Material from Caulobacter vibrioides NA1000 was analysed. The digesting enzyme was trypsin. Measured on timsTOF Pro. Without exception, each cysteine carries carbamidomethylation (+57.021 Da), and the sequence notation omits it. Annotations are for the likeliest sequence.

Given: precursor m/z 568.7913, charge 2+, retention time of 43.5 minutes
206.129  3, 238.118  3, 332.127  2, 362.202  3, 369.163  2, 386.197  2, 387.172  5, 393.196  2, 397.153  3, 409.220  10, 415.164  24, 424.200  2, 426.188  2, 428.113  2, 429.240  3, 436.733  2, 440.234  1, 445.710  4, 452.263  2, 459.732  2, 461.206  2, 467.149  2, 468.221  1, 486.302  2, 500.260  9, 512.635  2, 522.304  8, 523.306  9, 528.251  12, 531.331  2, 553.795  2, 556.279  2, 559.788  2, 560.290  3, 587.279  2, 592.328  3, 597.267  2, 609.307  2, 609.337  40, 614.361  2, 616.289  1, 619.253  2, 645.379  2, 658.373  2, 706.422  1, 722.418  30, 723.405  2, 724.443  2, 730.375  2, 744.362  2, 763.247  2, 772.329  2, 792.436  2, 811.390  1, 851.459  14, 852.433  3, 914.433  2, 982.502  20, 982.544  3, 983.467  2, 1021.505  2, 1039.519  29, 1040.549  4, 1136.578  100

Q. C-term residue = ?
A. That is arginine (R).

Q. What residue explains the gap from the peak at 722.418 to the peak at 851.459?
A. The residue matching the gap of 129.041 is glutamate (E), residue mass 129.043.

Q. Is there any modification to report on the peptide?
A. No, there is none to report.

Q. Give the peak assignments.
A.
  409.220 y3 +FSR
  522.304 y4 +L
  609.337 y5 +S
  722.418 y6 +L
  851.459 y7 +E
  982.502 y8 +M
  1039.519 y9 +G
  415.164 b4
  528.251 b5 +L
  1021.505 y9-H2O
  397.153 b4-H2O
  597.267 b6-H2O
  387.172 a4
  559.788 precursor-H2O^2+
  1136.578 precursor
  461.206 int. MELS
  560.290 precursor-H2O^2+ iso1

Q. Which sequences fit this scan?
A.
1) PGMELSLFSR, 99%

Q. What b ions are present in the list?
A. b4 and b5.